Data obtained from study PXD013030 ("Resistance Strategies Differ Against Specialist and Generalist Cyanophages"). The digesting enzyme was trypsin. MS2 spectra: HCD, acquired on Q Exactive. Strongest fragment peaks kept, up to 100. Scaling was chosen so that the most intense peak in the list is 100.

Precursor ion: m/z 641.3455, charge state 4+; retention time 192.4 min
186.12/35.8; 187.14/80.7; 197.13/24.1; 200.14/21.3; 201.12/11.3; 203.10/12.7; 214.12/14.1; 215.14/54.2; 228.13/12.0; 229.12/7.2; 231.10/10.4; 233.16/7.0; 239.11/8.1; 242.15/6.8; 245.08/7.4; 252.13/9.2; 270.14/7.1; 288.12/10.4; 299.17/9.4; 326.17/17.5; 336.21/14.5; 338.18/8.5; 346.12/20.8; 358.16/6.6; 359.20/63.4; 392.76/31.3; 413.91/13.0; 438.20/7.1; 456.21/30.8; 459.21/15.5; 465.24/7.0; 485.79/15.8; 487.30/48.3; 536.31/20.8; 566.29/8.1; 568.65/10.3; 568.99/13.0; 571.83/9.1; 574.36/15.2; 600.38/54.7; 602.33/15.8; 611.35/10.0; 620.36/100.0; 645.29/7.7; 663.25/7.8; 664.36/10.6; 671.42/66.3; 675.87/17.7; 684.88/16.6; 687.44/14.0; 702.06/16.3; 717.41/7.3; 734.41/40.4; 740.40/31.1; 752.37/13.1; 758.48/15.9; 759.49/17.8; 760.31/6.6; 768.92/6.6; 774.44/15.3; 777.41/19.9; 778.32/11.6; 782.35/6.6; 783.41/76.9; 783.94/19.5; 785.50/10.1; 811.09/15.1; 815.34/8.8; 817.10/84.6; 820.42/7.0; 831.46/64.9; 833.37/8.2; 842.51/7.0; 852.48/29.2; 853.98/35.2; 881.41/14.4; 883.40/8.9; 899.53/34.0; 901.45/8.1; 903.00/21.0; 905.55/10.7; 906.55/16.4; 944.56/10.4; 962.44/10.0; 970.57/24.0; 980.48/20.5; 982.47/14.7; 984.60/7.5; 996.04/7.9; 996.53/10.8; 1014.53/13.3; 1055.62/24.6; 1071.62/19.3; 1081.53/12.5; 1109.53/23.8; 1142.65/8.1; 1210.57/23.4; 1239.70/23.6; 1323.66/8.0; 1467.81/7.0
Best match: ITEDLWTHVVEPATADLALKPSR
How sure: very strong, 99%
PTMs: none
Precursor error: +1.5 ppm
Backbone bonds with an ion: 20 of 22
Identified fragments:
- a(2), 187.14
- b(2)-18, 197.13
- int. DL-28, 201.12
- int. TE-28, 203.10
- b(2), 215.14
- int. DL, 229.12
- int. TE, 231.10
- int. TH, 239.11
- int. ED, 245.08
- int. PAT-18, 252.13
- int. PAT, 270.14
- int. TAD, 288.12
- b(3)-18, 326.17
- y(6)^2, 336.21
- int. THV, 338.18
- int. TED, 346.12
- int. EDL, 358.16
- y(3), 359.20
- y(7)^2, 392.76
- y(12)^3, 413.91
- int. PATAD, 456.21
- b(4), 459.21
- int. HVVE, 465.24
- y(9)^2, 485.79
- y(4), 487.30
- y(10)^2, 536.31
- y(16)^3, 568.65
- y(16)^3+i, 568.99
- y(11)^2, 571.83
- y(5), 600.38
- y(17)^3, 602.33
- y(12)-18^2, 611.35
- y(12)^2, 620.36
- y(18)^3, 664.36
- y(6), 671.42
- y(13)-18^2, 675.87
- y(13)^2, 684.88
- y(19)^3, 702.06
- y(14)^2, 734.41
- y(20)^3, 740.40
- y(21)^3, 783.41
- y(15)^2, 783.94
- y(22)^3, 817.10
- y(16)^2, 852.48
- y(8), 899.53
- y(17)^2, 903.00
- y(9), 970.57
- y(18)^2, 996.04
- y(18)^2+i, 996.53
- y(10), 1071.62
- y(11), 1142.65
- y(12), 1239.70
- b(11), 1323.66
- y(14), 1467.81